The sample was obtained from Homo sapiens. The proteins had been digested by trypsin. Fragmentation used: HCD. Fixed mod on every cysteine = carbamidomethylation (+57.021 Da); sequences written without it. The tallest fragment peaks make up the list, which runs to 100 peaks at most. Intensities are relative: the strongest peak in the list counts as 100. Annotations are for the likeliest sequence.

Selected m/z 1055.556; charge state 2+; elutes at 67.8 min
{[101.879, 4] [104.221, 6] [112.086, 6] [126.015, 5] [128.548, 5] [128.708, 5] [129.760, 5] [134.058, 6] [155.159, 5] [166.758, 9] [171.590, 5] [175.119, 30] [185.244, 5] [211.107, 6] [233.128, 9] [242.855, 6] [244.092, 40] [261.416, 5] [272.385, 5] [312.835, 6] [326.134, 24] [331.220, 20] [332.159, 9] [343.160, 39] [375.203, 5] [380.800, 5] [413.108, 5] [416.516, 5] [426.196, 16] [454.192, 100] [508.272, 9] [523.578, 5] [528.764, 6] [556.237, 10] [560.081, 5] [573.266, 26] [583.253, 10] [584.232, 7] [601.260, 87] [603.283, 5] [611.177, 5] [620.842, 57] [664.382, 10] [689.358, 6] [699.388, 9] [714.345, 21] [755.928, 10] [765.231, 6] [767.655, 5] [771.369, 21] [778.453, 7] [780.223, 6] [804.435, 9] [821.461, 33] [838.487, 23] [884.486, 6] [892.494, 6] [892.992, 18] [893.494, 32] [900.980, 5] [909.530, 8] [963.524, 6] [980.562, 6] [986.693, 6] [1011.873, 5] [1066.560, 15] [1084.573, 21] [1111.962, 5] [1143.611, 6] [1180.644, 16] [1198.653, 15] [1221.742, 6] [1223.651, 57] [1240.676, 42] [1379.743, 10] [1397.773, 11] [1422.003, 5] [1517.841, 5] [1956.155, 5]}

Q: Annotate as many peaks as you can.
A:
* 112.09 = imm R-NH3
* 175.12 = y1
* 211.11 = b2
* 244.09 = internal-DQ
* 326.13 = b3
* 331.22 = y2
* 332.16 = internal-PYA
* 343.16 = internal-VDQ
* 426.20 = a4
* 454.19 = b4
* 508.27 = internal-PPLAE
* 573.27 = a5
* 583.25 = b5-H2O
* 584.23 = b5-NH3
* 601.26 = b5
* 620.84 = y11++
* 714.35 = b6
* 771.37 = b7
* 821.46 = y7-NH3
* 838.49 = y7
* 884.49 = y16-NH3++
* 892.49 = y8-NH3
* 892.99 = y16++
* 893.49 = y16++ 13C
* 909.53 = y8
* 980.56 = y9
* 1223.65 = y11-NH3
* 1240.68 = y11
* 1379.74 = y13-NH3

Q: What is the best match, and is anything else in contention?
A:
- (-17.03)-QVDQFLGVPYAAPPLAERR (prob. 0.99)

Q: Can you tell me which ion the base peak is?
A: Peak m/z 454.192 -> b4: the first 4 residues (QVDQ), charge 1+.

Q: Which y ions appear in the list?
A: y1, y2, y7, y8, y9, y11 and y16.

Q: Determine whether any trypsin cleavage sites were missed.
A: The number of missed sites is 1: after R18.